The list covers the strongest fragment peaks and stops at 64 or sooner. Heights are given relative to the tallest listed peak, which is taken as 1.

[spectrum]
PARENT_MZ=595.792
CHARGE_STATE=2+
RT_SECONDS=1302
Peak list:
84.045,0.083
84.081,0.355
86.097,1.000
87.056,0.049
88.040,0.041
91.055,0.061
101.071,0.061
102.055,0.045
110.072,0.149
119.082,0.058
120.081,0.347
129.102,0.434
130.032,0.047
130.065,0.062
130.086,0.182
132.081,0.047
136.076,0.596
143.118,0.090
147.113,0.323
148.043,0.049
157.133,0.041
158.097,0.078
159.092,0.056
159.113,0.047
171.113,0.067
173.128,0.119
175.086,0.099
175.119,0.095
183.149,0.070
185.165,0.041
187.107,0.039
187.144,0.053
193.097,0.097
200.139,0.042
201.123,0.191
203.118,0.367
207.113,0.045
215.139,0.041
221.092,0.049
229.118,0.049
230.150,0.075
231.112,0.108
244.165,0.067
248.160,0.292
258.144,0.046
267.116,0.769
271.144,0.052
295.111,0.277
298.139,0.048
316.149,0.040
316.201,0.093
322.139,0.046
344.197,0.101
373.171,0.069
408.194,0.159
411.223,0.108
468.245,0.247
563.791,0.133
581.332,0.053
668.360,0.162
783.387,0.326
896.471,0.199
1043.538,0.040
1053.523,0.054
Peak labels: 147.113 [y1 +K] | 248.160 [y2 +T] | 411.223 [y3 +Y] | 468.245 [y4 +G] | 581.332 [y5 +I] | 668.360 [y6 +S] | 783.387 [y7 +D] | 896.471 [y8 +I] | 1043.538 [y9 +F] | 295.111 [b2 +M(ox)F] | 408.194 [b3 +I] | 129.102 [y1-H2O] | 130.086 [y1-NH3] | 230.150 [y2-H2O] | 231.112 [b2-CH4SO] | 344.197 [b3-CH4SO] | 267.116 [a2] | 563.791 [precursor-CH4SO++] | 143.118 [internal IG-CO] | 171.113 [internal IG] | 173.128 [internal SI-CO] | 193.097 [internal GY-CO] | 201.123 [internal SI] | 221.092 [internal GY] | 229.118 [internal ID] | 258.144 [internal SIG] | 298.139 [internal IDS-H2O] | 316.149 [internal IDS] | 322.139 [internal GYT] | 373.171 [internal DSIG] | 84.081 [imm K-NH3] | 86.097 [imm L/I] | 88.040 [imm D] | 120.081 [imm F] | 136.076 [imm Y]
Best hit: M(ox)FIDSIGYTK
How sure: 99%
Not ruled out: nothing close
Modifications: oxidation on M1
Calculated monoisotopic mass: 1189.5689 Da
Share of listed intensity explained: 78%
Backbone bonds with an ion: 9 of 9
Precursor neutral mass: 1189.569 Da
Order not shown by the fragments: none

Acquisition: Protein digestion was performed with trypsin. Precursors were fragmented using HCD; instrument: Q Exactive.